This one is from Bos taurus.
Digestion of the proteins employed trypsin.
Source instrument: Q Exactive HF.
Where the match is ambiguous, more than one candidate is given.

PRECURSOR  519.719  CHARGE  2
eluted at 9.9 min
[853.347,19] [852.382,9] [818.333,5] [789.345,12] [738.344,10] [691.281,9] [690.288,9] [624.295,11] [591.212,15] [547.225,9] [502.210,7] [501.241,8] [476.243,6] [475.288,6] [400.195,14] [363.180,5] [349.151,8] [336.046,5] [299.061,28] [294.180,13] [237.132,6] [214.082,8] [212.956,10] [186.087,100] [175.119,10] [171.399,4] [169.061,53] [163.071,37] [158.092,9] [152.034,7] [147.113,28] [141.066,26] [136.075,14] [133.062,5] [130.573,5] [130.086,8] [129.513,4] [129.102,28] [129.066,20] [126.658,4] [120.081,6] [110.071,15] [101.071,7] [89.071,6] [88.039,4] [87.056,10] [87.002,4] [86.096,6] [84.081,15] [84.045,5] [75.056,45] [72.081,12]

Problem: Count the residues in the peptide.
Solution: Length: 10 residues.

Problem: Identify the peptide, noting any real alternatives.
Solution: GQYVHM(+15.99)GSSG (confidence 0.95)

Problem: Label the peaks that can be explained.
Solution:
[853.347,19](y8) [852.382,9](unknown) [818.333,5](unknown) [789.345,12](unknown) [738.344,10](unknown) [691.281,9](unknown) [690.288,9](y7) [624.295,11](unknown) [591.212,15](y6) [547.225,9](unknown) [502.210,7](unknown) [501.241,8](unknown) [476.243,6](unknown) [475.288,6](unknown) [400.195,14](internal YVH) [363.180,5](unknown) [349.151,8](b3) [336.046,5](unknown) [299.061,28](unknown) [294.180,13](unknown) [237.132,6](internal VH) [214.082,8](unknown) [212.956,10](unknown) [186.087,100](b2) [175.119,10](unknown) [171.399,4](unknown) [169.061,53](b2-NH3) [163.071,37](y2) [158.092,9](a2) [152.034,7](unknown) [147.113,28](unknown) [141.066,26](unknown) [136.075,14](immonium Y) [133.062,5](unknown) [130.573,5](unknown) [130.086,8](unknown) [129.513,4](unknown) [129.102,28](unknown) [129.066,20](unknown) [126.658,4](unknown) [120.081,6](unknown) [110.071,15](immonium H) [101.071,7](immonium Q) [89.071,6](unknown) [88.039,4](unknown) [87.056,10](unknown) [87.002,4](unknown) [86.096,6](unknown) [84.081,15](unknown) [84.045,5](immonium Q-NH3) [75.056,45](unknown) [72.081,12](immonium V)

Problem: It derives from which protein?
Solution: Fructose-bisphosphate aldolase B (ALDOB, Q3T0S5), residues 341 to 350.